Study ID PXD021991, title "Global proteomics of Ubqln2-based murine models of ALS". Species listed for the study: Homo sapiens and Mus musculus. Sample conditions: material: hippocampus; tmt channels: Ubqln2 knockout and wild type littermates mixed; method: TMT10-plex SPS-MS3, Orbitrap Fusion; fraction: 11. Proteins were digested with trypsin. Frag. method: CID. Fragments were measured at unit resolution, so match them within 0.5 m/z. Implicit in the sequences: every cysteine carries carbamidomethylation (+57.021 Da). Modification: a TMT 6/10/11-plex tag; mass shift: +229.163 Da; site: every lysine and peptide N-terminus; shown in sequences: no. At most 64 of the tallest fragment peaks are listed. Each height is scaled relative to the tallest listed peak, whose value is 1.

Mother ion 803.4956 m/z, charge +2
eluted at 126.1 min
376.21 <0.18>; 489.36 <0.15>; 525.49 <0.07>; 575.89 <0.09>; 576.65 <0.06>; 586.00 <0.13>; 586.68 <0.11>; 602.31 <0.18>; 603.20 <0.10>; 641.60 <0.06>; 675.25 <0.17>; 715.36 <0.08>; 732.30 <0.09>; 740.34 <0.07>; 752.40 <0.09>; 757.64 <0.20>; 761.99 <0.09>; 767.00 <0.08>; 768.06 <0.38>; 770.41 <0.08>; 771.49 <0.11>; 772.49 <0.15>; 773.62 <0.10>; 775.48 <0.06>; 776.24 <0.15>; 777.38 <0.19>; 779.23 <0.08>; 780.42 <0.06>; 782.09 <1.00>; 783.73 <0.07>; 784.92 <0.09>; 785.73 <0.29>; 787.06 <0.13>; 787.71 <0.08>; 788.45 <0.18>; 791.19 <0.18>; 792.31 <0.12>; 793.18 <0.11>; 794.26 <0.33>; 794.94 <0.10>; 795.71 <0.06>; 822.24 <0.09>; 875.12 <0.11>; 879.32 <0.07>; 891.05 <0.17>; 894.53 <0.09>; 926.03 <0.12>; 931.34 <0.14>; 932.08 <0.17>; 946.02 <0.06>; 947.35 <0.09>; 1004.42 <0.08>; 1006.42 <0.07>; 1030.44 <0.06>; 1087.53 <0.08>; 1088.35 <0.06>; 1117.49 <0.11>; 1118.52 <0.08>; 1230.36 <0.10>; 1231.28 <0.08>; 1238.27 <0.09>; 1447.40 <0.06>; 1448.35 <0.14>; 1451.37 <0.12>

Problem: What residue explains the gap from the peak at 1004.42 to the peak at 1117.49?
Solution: Measured gap 113.07 versus residue mass 113.08: a match to leucine or isoleucine (L/I).

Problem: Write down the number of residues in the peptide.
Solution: 11 residues in total.

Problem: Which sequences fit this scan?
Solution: STTGVSEILLK - confident

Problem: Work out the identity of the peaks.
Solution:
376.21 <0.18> [y1]; 489.36 <0.15> [y2]; 525.49 <0.07> [?]; 575.89 <0.09> [?]; 576.65 <0.06> [?]; 586.00 <0.13> [?]; 586.68 <0.11> [?]; 602.31 <0.18> [y3]; 603.20 <0.10> [?]; 641.60 <0.06> [?]; 675.25 <0.17> [b5]; 715.36 <0.08> [y4]; 732.30 <0.09> [?]; 740.34 <0.07> [?]; 752.40 <0.09> [?]; 757.64 <0.20> [?]; 761.99 <0.09> [?]; 767.00 <0.08> [?]; 768.06 <0.38> [?]; 770.41 <0.08> [?]; 771.49 <0.11> [?]; 772.49 <0.15> [?]; 773.62 <0.10> [?]; 775.48 <0.06> [?]; 776.24 <0.15> [?]; 777.38 <0.19> [?]; 779.23 <0.08> [?]; 780.42 <0.06> [?]; 782.09 <1.00> [?]; 783.73 <0.07> [?]; 784.92 <0.09> [?]; 785.73 <0.29> [?]; 787.06 <0.13> [?]; 787.71 <0.08> [?]; 788.45 <0.18> [?]; 791.19 <0.18> [?]; 792.31 <0.12> [?]; 793.18 <0.11> [?]; 794.26 <0.33> [p-18(2+)]; 794.94 <0.10> [?]; 795.71 <0.06> [?]; 822.24 <0.09> [?]; 875.12 <0.11> [?]; 879.32 <0.07> [?]; 891.05 <0.17> [?]; 894.53 <0.09> [?]; 926.03 <0.12> [?]; 931.34 <0.14> [y6]; 932.08 <0.17> [?]; 946.02 <0.06> [?]; 947.35 <0.09> [?]; 1004.42 <0.08> [b8]; 1006.42 <0.07> [?]; 1030.44 <0.06> [y7]; 1087.53 <0.08> [y8]; 1088.35 <0.06> [y8+i]; 1117.49 <0.11> [b9]; 1118.52 <0.08> [b9+i]; 1230.36 <0.10> [?]; 1231.28 <0.08> [?]; 1238.27 <0.09> [?]; 1447.40 <0.06> [?]; 1448.35 <0.14> [?]; 1451.37 <0.12> [?]

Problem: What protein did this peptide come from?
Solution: Protein fem-1 homolog B (FEM1B, Q9UK73, Homo sapiens), residues 580 to 590; the same sequence is also encoded elsewhere (other genes: 1).

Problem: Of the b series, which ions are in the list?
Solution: b5, b8 and b9.

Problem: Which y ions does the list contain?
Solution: y1, y2, y3, y4, y6, y7 and y8.

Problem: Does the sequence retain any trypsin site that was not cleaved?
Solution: Count: 0.